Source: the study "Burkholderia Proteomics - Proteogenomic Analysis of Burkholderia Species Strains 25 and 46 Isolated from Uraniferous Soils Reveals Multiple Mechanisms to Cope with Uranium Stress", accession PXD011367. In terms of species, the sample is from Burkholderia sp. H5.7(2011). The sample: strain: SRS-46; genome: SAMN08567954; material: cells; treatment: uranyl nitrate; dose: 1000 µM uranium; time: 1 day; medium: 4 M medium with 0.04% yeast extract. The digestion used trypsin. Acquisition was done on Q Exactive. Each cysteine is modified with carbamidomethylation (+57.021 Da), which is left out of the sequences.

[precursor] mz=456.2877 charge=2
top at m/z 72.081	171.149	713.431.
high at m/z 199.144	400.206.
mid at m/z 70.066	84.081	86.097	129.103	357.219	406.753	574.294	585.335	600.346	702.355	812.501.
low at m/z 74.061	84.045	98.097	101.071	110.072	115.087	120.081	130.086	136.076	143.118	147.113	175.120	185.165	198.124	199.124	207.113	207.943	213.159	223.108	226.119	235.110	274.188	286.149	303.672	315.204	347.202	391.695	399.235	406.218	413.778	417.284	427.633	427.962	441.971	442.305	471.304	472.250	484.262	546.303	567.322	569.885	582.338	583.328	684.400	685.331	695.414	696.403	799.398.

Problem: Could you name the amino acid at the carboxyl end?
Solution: It is lysine (K).

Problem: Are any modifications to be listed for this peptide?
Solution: No modification to report.

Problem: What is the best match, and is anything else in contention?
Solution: VVIERPAK
Reliability: secure, 99%

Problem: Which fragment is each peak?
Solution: {"immonium P": 70.07, "immonium V": 72.08, "immonium E-H2O": 84.05, "immonium K-NH3": 84.08, "immonium L/I": 86.10, "y1-H2O": 129.10, "y1-NH3": 130.09, "y1": 147.11, "a2": 171.15, "int VI-CO": 185.17, "b2": 199.14, "int VI": 213.16, "int ER": 286.15, "y3": 315.20, "y6++": 357.22, "int IER": 399.24, "y7++": 406.75, "y4": 471.30, "y5-H2O": 582.34, "y5": 600.35, "y6-H2O": 695.41, "y6-NH3": 696.40, "y6": 713.43, "y7": 812.50}

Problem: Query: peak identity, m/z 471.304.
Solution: m/z 471.304 is identified as y4, representing the last 4 residues (RPAK), charge 1+.